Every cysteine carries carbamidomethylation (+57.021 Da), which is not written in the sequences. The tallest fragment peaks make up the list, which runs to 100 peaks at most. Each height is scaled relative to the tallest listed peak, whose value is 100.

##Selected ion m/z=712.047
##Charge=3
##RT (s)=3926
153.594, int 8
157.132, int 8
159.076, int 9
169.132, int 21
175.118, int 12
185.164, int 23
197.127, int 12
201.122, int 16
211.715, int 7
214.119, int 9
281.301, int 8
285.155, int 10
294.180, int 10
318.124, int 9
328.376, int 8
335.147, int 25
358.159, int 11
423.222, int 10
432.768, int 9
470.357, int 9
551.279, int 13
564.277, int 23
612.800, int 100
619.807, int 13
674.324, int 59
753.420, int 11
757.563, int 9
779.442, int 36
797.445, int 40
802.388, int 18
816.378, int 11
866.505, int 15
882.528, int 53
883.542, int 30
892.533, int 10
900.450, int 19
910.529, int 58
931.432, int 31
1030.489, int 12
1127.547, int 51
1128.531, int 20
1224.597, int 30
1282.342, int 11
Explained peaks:
175.118 → y1
335.147 → y2
674.324 → y5
802.388 → y6
931.432 → y7
1030.489 → y8
1127.547 → y9
564.277 → y9 2+
1224.597 → y10
612.800 → y10 2+
797.445 → b7
910.529 → b8
779.442 → b14 2+
318.124 → y2-NH3
201.122 → a2
169.132 → internal PV-CO
197.127 → internal PV
294.180 → internal PPV
423.222 → internal PPVE
551.279 → internal PPVEQ
Putative IDs:
1. IDRTPLTIPPVEQPLECR (prob. 0.99)
Mods: only the fixed ones
Elemental formula: C93H156N26O29S
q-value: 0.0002
Protein's organism: Nitrospira moscoviensis
Measured neutral mass: 2133.119 Da

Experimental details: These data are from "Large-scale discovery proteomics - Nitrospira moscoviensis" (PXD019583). The biological material was derived from Nitrospira moscoviensis. Digest: trypsin. Acquired on Q Exactive.